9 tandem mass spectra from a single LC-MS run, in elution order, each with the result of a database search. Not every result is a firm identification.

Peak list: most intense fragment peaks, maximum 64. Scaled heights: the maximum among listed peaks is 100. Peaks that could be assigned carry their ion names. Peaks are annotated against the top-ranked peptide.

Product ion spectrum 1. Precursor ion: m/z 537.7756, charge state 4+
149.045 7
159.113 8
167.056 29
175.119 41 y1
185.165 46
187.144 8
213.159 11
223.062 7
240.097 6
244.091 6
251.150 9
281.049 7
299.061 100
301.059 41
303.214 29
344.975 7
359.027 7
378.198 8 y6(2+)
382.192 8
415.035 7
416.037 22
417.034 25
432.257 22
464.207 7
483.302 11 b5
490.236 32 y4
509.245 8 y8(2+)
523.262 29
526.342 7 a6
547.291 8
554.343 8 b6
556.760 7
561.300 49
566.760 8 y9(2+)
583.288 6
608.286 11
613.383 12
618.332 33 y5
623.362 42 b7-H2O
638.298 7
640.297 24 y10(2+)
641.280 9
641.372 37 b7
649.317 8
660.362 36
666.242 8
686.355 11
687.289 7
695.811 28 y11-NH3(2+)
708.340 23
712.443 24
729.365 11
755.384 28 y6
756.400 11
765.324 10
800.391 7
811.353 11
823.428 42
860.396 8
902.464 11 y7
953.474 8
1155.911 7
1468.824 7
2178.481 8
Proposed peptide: VRGAVASVQFDDFHKNSNR picked at isotope +1
Chance of being right: 0.99
Modifications: none; Matched intensity: 29%

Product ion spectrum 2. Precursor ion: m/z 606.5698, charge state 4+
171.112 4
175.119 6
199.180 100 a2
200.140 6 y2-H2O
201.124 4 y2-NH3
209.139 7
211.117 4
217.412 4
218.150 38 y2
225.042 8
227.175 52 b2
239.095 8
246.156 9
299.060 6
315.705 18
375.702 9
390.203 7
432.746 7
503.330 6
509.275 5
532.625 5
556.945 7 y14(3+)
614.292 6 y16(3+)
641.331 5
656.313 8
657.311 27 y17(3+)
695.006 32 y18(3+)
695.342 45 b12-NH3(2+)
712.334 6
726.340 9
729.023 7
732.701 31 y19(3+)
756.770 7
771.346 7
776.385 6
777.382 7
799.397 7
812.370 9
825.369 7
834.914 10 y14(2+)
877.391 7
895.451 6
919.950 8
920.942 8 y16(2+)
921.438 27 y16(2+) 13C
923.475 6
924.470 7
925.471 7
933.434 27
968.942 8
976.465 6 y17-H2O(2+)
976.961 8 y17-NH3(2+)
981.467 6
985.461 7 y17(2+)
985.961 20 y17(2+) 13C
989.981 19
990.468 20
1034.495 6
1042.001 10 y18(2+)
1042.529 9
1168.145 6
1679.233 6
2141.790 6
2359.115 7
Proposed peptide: LLIIEGDHERTEERAELAEAK picked at isotope +1
Chance of being right: 0.85
Modifications: none; Matched intensity: 55%

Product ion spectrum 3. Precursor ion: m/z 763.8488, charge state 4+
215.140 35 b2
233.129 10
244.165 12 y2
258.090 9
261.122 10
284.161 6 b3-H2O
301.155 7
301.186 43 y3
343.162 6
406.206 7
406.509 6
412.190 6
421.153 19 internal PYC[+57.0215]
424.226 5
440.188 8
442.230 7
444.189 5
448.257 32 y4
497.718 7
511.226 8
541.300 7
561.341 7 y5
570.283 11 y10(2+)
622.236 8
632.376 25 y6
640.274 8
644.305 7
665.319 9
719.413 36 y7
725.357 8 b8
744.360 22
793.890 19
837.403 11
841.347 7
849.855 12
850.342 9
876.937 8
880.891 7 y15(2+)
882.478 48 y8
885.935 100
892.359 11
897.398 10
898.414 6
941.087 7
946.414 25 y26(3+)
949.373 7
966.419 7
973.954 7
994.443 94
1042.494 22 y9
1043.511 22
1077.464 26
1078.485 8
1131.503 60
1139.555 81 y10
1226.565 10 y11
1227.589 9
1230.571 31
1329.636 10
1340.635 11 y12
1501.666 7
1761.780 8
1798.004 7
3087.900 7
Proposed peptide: TLSAGSHAEHDGKPYC[+57.0215]NSPC[+57.0215]YSALFGPK picked at isotope +1
Chance of being right: 0.99
Modifications: carbamidomethylation on C16 and carbamidomethylation on C20; Matched intensity: 39%

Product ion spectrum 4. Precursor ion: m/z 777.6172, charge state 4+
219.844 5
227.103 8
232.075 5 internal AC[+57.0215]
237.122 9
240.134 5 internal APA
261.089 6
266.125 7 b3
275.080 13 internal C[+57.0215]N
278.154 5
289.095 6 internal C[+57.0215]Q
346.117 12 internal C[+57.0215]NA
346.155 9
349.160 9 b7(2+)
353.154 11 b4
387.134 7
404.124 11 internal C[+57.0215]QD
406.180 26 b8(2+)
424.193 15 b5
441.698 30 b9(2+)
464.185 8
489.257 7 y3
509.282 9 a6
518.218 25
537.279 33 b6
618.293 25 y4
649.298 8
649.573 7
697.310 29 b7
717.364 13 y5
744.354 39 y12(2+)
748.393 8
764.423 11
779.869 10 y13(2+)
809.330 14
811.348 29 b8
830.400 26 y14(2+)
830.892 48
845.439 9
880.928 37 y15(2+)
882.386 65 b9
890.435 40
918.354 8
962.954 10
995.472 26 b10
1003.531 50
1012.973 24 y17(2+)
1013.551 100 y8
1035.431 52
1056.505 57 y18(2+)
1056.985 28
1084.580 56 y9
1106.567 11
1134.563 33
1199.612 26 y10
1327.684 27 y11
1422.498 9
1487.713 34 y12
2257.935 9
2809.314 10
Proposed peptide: GHASALC[+57.0215]NALSTYTTAC[+57.0215]QDAPAKVEQWR picked at isotope +1
Chance of being right: 0.99
Modifications: carbamidomethylation on C7 and carbamidomethylation on C17; Matched intensity: 65%

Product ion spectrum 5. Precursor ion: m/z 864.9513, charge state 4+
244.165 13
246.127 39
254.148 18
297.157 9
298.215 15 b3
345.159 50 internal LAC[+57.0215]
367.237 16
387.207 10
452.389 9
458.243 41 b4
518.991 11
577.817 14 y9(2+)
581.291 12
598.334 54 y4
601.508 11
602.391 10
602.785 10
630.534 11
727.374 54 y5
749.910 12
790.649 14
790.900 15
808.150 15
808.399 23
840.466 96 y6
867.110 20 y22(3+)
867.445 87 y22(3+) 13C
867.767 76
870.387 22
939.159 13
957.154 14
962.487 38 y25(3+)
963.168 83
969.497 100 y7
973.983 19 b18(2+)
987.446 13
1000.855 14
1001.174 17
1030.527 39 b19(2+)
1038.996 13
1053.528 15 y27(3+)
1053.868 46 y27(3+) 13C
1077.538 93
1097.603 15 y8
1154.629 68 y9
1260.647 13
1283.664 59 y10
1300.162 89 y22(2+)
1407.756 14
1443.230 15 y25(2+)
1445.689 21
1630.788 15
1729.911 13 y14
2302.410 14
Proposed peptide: LLAC[+57.0215]IASKPGQC[+57.0215]GRVDGYILEGKELEFYLR picked at isotope +1
Chance of being right: 0.90
Modifications: carbamidomethylation on C4 and carbamidomethylation on C12; Matched intensity: 58%

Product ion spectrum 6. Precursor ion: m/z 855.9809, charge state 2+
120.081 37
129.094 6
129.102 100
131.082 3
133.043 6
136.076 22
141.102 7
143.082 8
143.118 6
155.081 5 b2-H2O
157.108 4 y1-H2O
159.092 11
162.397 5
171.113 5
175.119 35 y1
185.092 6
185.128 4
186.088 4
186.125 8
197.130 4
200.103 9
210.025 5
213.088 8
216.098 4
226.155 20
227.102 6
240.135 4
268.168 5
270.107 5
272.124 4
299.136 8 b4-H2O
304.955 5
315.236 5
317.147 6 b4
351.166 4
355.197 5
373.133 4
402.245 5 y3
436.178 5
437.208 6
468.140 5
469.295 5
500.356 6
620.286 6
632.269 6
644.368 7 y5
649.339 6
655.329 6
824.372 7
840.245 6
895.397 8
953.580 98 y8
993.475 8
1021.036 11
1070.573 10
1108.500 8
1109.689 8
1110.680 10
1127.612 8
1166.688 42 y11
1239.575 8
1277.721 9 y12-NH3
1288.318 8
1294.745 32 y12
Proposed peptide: ATGSVQGGVPVLLELNR picked at isotope +1
Chance of being right: 0.99
Modifications: none; Matched intensity: 34%

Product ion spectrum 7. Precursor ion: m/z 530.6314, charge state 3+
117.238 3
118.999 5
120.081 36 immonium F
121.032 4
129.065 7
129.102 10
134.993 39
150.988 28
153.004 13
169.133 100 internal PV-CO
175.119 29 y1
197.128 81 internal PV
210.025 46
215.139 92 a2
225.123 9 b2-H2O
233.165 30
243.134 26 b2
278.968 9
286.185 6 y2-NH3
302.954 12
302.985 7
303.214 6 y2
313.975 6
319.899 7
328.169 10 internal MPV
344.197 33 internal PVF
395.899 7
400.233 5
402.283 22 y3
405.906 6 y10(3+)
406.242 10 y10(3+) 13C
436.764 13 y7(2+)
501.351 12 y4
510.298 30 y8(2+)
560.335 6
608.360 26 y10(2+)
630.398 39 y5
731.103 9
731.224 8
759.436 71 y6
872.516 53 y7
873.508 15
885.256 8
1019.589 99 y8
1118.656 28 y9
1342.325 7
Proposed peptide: EIMPVFLEEVVKR picked at isotope +1
Chance of being right: 0.99
Modifications: none; Matched intensity: 74%

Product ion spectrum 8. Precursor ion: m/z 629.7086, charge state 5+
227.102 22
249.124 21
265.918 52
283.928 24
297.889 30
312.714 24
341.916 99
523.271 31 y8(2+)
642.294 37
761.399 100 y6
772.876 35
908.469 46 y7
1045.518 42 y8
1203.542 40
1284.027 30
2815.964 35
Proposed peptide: GHPEFSTNRQQDAQEFLLHFINMVER picked at isotope +1
Chance of being right: 0.45
Lower-ranked matches: GHPEFSTN[+0.9840]RQQDAQEFLLHFINMVER [0.10]
A deamidated peptide is hard to tell from a heavier isotope of the unmodified one.

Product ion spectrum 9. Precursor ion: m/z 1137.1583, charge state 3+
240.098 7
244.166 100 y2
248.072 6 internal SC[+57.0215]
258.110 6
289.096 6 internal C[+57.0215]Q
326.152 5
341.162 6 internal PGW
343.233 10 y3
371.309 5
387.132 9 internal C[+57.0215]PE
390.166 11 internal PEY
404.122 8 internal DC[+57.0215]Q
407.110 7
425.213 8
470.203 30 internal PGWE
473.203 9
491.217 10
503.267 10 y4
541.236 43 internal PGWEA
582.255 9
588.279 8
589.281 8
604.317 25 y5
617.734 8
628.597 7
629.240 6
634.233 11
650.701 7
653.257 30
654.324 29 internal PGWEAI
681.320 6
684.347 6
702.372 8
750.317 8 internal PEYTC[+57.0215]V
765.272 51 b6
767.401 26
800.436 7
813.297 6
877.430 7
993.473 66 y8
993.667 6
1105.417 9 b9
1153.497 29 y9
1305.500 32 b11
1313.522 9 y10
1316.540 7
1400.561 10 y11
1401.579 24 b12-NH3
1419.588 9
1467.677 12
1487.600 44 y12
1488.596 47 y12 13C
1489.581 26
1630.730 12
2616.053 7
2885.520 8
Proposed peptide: VMMDC[+57.0215]QPGWEAIISTSISSC[+57.0215]C[+57.0215]PEYTC[+57.0215]VPK picked at isotope +3
Chance of being right: 0.90
Modifications: carbamidomethylation on C5, carbamidomethylation on C20, carbamidomethylation on C21 and carbamidomethylation on C26; Matched intensity: 67%

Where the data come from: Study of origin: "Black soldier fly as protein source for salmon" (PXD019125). Organism: Salmo salar. Sample details: material: skin mucus; time: 7 weeks of feeding. Digestion protease: trypsin. The peptide ions were fragmented by HCD; the mass spectrometer was Q Exactive.